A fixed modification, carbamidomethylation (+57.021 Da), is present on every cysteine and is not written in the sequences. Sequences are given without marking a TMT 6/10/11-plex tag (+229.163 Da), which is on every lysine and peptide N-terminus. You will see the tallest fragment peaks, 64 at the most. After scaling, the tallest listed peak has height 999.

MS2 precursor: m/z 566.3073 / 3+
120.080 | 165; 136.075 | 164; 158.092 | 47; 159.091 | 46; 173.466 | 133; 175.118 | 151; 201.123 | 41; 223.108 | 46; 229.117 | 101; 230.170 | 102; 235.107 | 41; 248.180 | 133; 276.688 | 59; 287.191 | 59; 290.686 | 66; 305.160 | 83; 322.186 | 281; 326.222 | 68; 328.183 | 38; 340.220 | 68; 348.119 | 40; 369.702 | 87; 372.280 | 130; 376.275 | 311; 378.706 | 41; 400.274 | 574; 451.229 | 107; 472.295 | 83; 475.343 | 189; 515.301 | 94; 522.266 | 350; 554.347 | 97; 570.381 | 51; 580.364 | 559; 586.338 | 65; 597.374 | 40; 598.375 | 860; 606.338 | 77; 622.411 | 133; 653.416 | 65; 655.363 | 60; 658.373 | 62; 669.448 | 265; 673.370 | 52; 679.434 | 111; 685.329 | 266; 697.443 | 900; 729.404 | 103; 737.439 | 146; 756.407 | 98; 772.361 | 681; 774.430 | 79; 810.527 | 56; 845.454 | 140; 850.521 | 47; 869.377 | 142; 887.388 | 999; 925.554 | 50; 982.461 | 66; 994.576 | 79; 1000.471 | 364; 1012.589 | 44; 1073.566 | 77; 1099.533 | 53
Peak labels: y1 +R 175.118 | y2 +F 322.186 | y3 +E 451.229 | y4 +A 522.266 | y5 +Y 685.329 | y6 +S 772.361 | y7 +D 887.388 | y8 +I 1000.471 | y9 +V 1099.533 | b1 +G 287.191 | b2 +I 400.274 | b4 +PT 598.375 | b5 +V 697.443 | b6 +I 810.527 | b7 +D 925.554 | b8 +S 1012.589 | y1-NH3 158.092 | y2-NH3 305.160 | y7-H2O 869.377 | y8-H2O 982.461 | b4-H2O 580.364 | b5-H2O 679.434 | b8-H2O 994.576 | a2 372.280 | a4 570.381 | a5 669.448 | int. TV 201.123 | int. ID 229.117 | int. YA 235.107 | int. VID 328.183 | F immonium 120.080 | Y immonium 136.075 | tag ion 230.170
Proposed sequence: GIPTVIDSYAEFR [almost certain, 99%]
Mods: only the fixed ones
Formula: C75[13C]4H122N17[15N]O23
Intensity explained: 74%
Backbone bonds with an ion: 11 of 12
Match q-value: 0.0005
Organism: Chaetomium thermophilum
Stretches of unproven order: P3-T4

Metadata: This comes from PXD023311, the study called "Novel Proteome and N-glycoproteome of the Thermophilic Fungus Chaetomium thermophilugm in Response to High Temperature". This sample is of Thermochaetoides thermophila origin. The sample: strain: CGMCC 3.17990; material: mycelium; medium: CCM medium; time: 3 days growth; temperature: 30, 50 and 55 °C mixed in one TMT set; fraction: 5. Proteins were cut into peptides with trypsin. Run on Q Exactive Plus, fragmented with HCD.